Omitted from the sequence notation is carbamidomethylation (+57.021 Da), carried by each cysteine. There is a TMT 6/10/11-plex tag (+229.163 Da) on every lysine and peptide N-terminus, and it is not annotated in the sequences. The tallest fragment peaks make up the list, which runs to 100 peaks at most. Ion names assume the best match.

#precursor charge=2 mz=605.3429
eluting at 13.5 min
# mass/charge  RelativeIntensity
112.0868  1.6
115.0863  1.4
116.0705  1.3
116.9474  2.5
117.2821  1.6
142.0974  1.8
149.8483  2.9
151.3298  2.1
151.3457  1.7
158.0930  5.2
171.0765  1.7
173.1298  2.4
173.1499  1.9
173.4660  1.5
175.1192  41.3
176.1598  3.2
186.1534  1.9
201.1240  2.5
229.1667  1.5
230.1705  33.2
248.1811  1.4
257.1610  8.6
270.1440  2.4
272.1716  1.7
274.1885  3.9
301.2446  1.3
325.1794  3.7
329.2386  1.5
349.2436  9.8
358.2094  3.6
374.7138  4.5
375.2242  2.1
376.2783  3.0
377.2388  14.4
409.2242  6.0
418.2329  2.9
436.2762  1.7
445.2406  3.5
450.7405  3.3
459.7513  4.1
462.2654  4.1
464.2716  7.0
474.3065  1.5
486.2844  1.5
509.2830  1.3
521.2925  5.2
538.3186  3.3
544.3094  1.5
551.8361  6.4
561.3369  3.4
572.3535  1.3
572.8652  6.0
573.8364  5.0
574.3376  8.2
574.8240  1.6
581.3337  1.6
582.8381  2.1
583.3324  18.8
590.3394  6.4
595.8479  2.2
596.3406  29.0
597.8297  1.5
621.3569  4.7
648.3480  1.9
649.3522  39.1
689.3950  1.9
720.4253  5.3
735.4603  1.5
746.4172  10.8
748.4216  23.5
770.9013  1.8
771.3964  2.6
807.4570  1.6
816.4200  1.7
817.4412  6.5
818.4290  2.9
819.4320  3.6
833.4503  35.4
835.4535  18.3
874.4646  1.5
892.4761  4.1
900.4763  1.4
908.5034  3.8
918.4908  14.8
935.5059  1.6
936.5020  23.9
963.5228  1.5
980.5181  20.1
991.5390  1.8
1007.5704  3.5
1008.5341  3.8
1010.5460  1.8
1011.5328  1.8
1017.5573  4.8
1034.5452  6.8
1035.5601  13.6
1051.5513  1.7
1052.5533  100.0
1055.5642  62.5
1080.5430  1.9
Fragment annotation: 112.0868 (Imm-R-NH3) | 158.0930 (y1-NH3) | 173.1298 (int(TV-CO)) | 175.1192 (y1) | 201.1240 (int(TV)) | 230.1705 (cleaved tag) | 257.1610 (y2-NH3) | 274.1885 (y2) | 349.2436 (a1) | 358.2094 (y3-NH3) | 377.2388 (b1) | 436.2762 (a2) | 445.2406 (y4-NH3) | 462.2654 (y4) | 464.2716 (b2) | 521.2925 (b3) | 544.3094 (y5-NH3) | 561.3369 (y5) | 596.3406 (precursor-H2O++) | 621.3569 (a4) | 649.3522 (b4) | 689.3950 (y6) | 720.4253 (a5) | 746.4172 (y7) | 748.4216 (b5) | 807.4570 (a6) | 816.4200 (y8-NH3) | 817.4412 (b6-H2O) | 818.4290 (b6-NH3) | 833.4503 (y8) | 835.4535 (b6) | 908.5034 (a7) | 918.4908 (b7-H2O) | 936.5020 (b7) | 1007.5704 (a8) | 1017.5573 (b8-H2O) | 1035.5601 (b8)
Proposed sequence: FSGQVSTVR [very high]
Modified residues: only the fixed ones
Elemental formula: C50[13C]4H89N14[15N]O16
Calculated mass: 1208.6716 Da
Source protein: 4-hydroxy-4-methyl-2-oxoglutarate aldolase (CHLRE_13g578150v5, A0A2K3D0A3)
Position in protein: 54-62
Precursor neutral mass: 1208.671 Da
Residues the ladder does not order: none

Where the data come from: organism=Chlamydomonas reinhardtii. Cells grown in TAP or nitrogen-free TAP under continuous light at 25 °C; extracellular vesicles isolated from culture medium and proteins analysed by LC-MS/MS on an Orbitrap Fusion. Sample conditions: material: extracellular vesicles from culture medium. Enzymatic digestion was performed using trypsin. Fragmentation: HCD; instrument: Orbitrap Fusion.